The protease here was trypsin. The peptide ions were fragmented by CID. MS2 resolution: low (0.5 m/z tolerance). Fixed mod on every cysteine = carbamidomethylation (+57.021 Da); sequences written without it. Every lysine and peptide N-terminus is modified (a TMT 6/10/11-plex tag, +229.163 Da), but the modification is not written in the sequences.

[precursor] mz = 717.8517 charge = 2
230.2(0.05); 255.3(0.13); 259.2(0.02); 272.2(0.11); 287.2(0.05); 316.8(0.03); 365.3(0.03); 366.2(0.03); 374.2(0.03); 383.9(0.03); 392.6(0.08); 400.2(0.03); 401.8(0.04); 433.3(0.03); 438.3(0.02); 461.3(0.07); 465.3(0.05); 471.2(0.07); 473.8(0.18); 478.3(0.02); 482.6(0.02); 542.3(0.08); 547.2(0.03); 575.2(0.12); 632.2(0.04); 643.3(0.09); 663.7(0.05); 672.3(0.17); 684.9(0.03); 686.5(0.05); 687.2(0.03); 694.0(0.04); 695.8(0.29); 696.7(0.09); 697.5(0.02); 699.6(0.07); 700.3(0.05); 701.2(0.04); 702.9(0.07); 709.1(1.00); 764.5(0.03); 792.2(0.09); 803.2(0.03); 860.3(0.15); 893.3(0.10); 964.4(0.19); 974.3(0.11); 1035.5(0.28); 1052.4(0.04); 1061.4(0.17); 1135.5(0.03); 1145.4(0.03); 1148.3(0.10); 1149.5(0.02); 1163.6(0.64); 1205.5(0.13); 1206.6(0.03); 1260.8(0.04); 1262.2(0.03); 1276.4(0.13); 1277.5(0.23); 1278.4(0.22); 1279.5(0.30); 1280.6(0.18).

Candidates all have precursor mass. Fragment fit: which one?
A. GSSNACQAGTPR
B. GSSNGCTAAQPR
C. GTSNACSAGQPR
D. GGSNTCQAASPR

GSSNGCTAAQPR (B). In terms of matched b and y ions, the counts are 11 for A, 22 for B, 8 for C and 6 for D.

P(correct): 99%
Annotated peaks: a1 at 259.2 | y2 at 272.2 | b1 at 287.2 | b2 at 374.2 | y3 at 400.2 | a3 at 433.3 | b3 at 461.3 | y4 at 471.2 | y5 at 542.3 | a4 at 547.2 | b4 at 575.2 | b5 at 632.2 | y6 at 643.3 | p-H2O 2+ at 709.1 | b6 at 792.2 | y7 at 803.2 | y8 at 860.3 | b7 at 893.3 | b8 at 964.4 | y9 at 974.3 | b9 at 1035.5 | y10 at 1061.4 | a10 at 1135.5 | b10-H2O at 1145.4 | y11 at 1148.3 | y11 M+1 at 1149.5 | b10 at 1163.6